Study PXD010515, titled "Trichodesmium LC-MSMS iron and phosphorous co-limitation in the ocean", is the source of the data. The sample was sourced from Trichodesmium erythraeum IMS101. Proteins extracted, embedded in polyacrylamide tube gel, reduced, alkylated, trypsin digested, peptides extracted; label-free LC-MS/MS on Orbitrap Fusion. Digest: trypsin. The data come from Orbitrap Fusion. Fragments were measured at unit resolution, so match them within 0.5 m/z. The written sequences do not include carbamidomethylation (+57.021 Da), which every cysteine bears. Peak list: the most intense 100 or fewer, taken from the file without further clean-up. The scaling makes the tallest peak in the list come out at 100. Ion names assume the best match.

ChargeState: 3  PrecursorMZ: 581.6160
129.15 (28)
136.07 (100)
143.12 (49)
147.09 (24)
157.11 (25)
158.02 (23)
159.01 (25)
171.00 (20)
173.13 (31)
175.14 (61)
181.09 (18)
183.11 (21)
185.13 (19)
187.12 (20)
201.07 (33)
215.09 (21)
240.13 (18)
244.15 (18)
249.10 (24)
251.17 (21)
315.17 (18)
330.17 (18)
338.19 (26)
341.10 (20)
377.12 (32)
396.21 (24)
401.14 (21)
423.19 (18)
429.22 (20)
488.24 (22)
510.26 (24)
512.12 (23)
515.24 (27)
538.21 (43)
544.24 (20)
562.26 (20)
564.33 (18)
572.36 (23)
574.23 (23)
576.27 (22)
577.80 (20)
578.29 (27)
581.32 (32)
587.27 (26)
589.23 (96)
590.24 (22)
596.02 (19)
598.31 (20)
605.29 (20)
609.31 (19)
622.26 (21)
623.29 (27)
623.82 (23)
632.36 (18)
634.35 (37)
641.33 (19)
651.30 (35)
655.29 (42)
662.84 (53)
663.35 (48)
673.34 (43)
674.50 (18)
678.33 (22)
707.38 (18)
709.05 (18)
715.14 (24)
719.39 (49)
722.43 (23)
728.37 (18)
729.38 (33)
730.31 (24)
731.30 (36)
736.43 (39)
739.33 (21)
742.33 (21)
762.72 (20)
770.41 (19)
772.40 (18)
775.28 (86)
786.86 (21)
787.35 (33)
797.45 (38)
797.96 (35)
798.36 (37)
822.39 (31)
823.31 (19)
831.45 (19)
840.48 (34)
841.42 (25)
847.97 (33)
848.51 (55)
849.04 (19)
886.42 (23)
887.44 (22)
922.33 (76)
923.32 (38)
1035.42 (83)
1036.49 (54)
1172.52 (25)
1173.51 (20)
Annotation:
* 175.14 = y1 +R
* 377.12 = y3 +SD
* 589.23 = y5 +PD
* 775.28 = y7 +GE
* 922.33 = y8 +F
* 1035.42 = y9 +L
* 1172.52 = y10 +H
* 587.27 = y10++
* 622.26 = y11++ +A
* 787.35 = y14++ +SLE
* 822.39 = y15++ +A
* 171.00 = b2 +VA
* 157.11 = y1-H2O
* 240.13 = b3-H2O
* 143.12 = a2
* 577.80 = b11++ or y10-H2O++
* 590.24 = y5 13C
* 923.32 = y8 13C
* 1036.49 = y9 13C
* 1173.51 = y10 13C
Top candidate: VASLEAHLFGEPDSDR
Estimated confidence: 99%
Mods: none
Formula: C75H115N21O27
Calculated mass: 1741.8271 Da
Mass error: -0.5 ppm
Bonds covered: 10 of 15
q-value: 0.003
Source protein: GCN5-related N-acetyltransferase (Tery_4425, Q10WG1)
Position in protein: 40-55
Taxon: Trichodesmium erythraeum
Specificity: one end was not made by the enzyme